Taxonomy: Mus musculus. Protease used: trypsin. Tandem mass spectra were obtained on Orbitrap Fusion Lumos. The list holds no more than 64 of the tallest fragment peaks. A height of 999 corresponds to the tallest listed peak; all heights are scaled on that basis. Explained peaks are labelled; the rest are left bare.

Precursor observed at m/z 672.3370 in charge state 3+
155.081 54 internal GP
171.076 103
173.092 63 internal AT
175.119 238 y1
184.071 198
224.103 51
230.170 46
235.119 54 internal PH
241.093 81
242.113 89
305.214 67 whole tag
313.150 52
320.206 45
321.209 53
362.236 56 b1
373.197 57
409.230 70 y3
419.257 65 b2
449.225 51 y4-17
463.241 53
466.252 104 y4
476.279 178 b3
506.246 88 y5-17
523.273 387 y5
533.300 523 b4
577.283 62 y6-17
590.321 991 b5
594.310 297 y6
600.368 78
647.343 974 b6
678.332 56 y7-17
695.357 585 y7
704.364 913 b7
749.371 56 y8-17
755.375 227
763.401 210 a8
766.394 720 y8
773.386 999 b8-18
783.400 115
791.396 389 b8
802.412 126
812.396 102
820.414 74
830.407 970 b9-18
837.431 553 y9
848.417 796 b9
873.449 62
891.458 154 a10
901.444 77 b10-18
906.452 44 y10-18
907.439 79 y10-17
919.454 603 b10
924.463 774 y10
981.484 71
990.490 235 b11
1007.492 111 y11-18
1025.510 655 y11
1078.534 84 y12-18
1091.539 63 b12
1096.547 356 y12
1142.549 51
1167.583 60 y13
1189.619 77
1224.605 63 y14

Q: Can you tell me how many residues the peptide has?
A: Residue count: 22.

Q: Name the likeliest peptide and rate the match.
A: [TMTpro]-GGGGGGGSGAATSAATAGGPHR (99%)

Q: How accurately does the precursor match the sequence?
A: Error in ppm: -0.5 (calculated m/z 672.3373).

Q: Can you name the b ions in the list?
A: b1, b2, b3, b4, b5, b6, b7, b8, b9, b10, b11 and b12.